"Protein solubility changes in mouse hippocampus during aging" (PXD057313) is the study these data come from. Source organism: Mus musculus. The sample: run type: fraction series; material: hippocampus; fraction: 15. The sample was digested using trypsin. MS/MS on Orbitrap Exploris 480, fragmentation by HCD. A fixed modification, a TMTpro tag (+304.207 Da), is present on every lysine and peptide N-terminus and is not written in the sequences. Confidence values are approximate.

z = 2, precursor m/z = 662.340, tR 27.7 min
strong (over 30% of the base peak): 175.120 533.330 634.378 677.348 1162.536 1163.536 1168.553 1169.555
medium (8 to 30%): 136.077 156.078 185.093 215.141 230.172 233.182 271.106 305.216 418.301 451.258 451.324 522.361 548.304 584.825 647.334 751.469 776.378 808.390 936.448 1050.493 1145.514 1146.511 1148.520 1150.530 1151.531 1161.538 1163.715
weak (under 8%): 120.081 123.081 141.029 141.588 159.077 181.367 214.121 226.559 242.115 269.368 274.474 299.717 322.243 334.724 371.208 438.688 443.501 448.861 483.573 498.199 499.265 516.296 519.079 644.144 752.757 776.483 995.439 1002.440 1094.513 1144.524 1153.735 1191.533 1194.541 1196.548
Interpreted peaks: 175.120 -> y1, 677.348 -> b3, 776.378 -> y6, 647.334 -> y5, 808.390 -> b4, 1050.493 -> b6, 936.448 -> b5, 305.216 -> whole tag, 548.304 -> b2, 499.265 -> y4-NH3, 371.208 -> y3-NH3, 516.296 -> y4
Putative IDs: {"NEEMQNVR": "99%"}
Chemical formula: C47[13C]7H91N15[15N]2O19S
Monoisotopic mass: 1322.6573 Da
Bonds covered: 6 of 7
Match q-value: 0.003
Order not shown by the fragments: N1-E2